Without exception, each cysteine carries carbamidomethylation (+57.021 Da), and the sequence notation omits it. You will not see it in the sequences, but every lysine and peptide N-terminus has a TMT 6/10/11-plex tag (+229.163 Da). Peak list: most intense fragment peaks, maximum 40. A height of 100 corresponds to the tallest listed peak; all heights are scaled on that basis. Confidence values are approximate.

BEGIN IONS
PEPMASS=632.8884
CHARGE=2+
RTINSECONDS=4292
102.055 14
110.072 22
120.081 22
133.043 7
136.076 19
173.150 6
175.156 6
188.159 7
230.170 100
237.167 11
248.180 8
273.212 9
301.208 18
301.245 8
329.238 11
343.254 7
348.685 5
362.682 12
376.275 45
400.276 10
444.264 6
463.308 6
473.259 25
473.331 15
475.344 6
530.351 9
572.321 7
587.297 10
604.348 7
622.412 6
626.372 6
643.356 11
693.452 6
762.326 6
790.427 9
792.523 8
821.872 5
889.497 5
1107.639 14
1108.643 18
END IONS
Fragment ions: 120.081 [imm. F] | 230.170 [cleaved tag] | 273.212 [a1] | 301.208 [b1] | 376.275 [y1] | 473.259 [b3] | 475.344 [y2] | 572.321 [b4] | 622.412 [y3] | 643.356 [b5] | 693.452 [y4] | 790.427 [b6] | 792.523 [y5] | 889.497 [b7]
What it could be:
1. AGDVAFVK (confidence 0.99)
Calculated mass: 1263.7593 Da; Precursor mass error: +2.4 ppm; Intensity explained: 52%; Residues whose order the peaks leave open: G2-D3

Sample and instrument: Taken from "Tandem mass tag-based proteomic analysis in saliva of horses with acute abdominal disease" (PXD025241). Sample organism: Equus caballus. Experimental condition: material: saliva; mixed conditions: acute abdominal disease and healthy horses with pooled internal standard. Digestion: trypsin. Instrument used: Q Exactive Plus.